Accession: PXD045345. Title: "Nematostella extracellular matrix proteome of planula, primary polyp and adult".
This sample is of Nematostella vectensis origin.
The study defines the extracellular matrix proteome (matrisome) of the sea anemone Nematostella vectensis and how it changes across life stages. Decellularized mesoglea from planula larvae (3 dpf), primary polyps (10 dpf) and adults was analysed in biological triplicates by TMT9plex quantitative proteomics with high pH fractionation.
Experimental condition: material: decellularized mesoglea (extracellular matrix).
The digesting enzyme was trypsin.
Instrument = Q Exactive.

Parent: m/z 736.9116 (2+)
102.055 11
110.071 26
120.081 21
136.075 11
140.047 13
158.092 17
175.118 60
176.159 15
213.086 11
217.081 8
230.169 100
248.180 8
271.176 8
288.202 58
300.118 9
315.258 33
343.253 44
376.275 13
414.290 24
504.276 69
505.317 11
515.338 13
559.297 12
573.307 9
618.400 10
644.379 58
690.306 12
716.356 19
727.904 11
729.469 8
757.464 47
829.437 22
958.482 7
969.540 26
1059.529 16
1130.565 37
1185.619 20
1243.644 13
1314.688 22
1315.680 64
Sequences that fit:
  (+229.16)-LATELPDSELR, probability 0.99
Mods: a TMT 6/10/11-plex tag on the N-terminus; Chemical formula: C61[13C]4H110N15[15N]O22; Calculated monoisotopic mass: 1471.8085 Da; Error: +0.1 ppm; Intensity explained: 74%; Protein: Cullin-5 (NEMVEDRAFT_v1g244232, A7SC24)
Fragment matches:
102.055 11 immonium E
110.071 26 unknown
120.081 21 unknown
136.075 11 unknown
140.047 13 unknown
158.092 17 y1-NH3
175.118 60 y1
176.159 15 unknown
213.086 11 internal PD
217.081 8 internal SE
230.169 100 tag ion
248.180 8 unknown
271.176 8 y2-NH3
288.202 58 y2
300.118 9 internal PDS
315.258 33 a1
343.253 44 b1
376.275 13 unknown
414.290 24 b2
504.276 69 y4
505.317 11 unknown
515.338 13 b3
559.297 12 unknown
573.307 9 unknown
618.400 10 unknown
644.379 58 b4
690.306 12 unknown
716.356 19 y6
727.904 11 precursor-H2O++
729.469 8 a5
757.464 47 b5
829.437 22 y7
958.482 7 y8
969.540 26 b7
1059.529 16 y9
1130.565 37 y10
1185.619 20 b9
1243.644 13 unknown
1314.688 22 unknown
1315.680 64 unknown